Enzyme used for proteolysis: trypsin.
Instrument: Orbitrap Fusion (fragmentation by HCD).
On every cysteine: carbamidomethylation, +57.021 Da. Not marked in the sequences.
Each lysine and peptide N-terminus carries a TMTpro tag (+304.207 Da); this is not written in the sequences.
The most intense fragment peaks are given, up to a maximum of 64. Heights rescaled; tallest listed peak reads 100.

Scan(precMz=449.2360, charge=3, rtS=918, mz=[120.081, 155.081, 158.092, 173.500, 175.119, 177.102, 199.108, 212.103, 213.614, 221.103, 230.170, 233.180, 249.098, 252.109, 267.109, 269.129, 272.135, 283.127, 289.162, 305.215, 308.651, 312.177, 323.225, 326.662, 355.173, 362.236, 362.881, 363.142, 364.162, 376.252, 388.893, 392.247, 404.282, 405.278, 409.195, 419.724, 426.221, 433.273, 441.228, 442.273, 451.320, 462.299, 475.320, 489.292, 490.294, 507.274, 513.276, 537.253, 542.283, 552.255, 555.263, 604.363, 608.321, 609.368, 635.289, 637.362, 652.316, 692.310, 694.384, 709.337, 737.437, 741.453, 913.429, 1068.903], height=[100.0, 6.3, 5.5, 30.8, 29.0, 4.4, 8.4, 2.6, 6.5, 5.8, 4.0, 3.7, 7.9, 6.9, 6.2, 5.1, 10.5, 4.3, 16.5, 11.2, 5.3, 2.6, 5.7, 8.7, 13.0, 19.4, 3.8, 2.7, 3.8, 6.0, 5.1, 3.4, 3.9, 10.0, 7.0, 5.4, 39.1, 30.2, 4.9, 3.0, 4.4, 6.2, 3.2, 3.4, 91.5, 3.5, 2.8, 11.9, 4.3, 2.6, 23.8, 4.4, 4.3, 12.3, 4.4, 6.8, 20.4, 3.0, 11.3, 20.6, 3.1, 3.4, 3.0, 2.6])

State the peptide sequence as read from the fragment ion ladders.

Given a precursor m/z of 449.2360 and a charge of 3+, the neutral mass equals 1344.686 Da.

y series (read from the C-terminus; start 19.018, water plus a proton):
y1 175.119: +156.101 = R
y2 289.162: +114.043 = N
y3 426.221: +137.059 = H
y4 555.263: +129.042 = E
y5 652.316: +97.053 = P
y6 709.337: +57.021 = G
y8 913.429: +204.092 = a gap consistent with F + G
Intact peptide (MH+) less the final y ion: 432.26 = a gap consistent with Q, or A + G, after taking off the terminal +304.21

b series, read from the N-terminus, starting from a proton (1.007):
b1 362.236: +361.229 = G with the terminal +304.21
b2 433.273: +71.037 = A
b3 490.294: +57.021 = G
b4 637.362: +147.068 = F
b5 694.384: +57.022 = G

The peptide GAGFGPEHNR is the match, with a theoretical mass of 1344.686 Da.

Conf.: almost certain
Fragment matches: imm(F) = 120.08, b3 = 490.29, y3 = 426.22, b2 = 433.27, y1 = 175.12, y4 = 555.26, y6 = 709.34, y5 = 652.32, b1 = 362.24, y2 = 289.16, y6^2 = 355.17, a4 = 609.37, y4-18 = 537.25, b5 = 694.38, cleaved tag = 305.22, y2-17 = 272.14, a2 = 405.28, y5^2 = 326.66, int. EH-18 = 249.10, y3-17 = 409.20, int. HN = 252.11, b4 = 637.36, y3^2 = 213.61, int. GP = 155.08, int. EH = 267.11, a3 = 462.30, y1-17 = 158.09, y4-18^2 = 269.13, y5-17 = 635.29, int. PEH = 364.16, y8 = 913.43, y6-17 = 692.31